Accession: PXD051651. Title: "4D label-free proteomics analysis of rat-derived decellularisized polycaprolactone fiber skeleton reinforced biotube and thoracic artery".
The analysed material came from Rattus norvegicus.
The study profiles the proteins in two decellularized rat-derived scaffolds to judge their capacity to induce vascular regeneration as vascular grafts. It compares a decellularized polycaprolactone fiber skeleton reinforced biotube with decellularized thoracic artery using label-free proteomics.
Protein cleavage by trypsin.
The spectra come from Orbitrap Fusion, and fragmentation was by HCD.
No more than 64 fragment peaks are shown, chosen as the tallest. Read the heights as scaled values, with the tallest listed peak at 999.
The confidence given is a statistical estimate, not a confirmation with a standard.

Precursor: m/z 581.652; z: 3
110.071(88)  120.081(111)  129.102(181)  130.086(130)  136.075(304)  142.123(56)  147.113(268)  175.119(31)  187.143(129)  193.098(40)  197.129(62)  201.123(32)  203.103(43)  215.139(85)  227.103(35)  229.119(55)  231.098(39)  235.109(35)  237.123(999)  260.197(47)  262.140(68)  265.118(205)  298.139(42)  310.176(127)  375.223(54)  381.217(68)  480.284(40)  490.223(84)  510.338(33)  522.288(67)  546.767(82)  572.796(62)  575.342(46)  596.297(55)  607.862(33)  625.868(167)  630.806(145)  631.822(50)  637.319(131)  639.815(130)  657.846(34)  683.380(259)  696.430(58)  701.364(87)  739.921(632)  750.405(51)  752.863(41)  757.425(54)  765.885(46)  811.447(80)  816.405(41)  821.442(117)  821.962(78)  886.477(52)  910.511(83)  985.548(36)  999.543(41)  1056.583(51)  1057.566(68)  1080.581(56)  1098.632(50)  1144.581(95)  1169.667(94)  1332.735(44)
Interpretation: TYLDTFGRPVIVAYK
P(correct): 0.99
Could also be: none in contention
Modifications: none | Chemical formula: C83H127N19O22 | Calculated mass: 1741.9403 Da | Intensity explained: 55% | Bond coverage: 8 of 14
Peak annotations: imm. F at 120.08; y1-18 at 129.10; y1-17 at 130.09; imm. Y at 136.08; y1 at 147.11; int(PV) at 197.13; int(LD-28) at 201.12; int(LD) at 229.12; int(AY) at 235.11; a2 at 237.12; b2 at 265.12; y2 at 310.18; y3 at 381.22; y4 at 480.28; y10(2+) at 575.34; y11(2+) at 625.87; y12(2+) at 683.38; y13(2+) at 739.92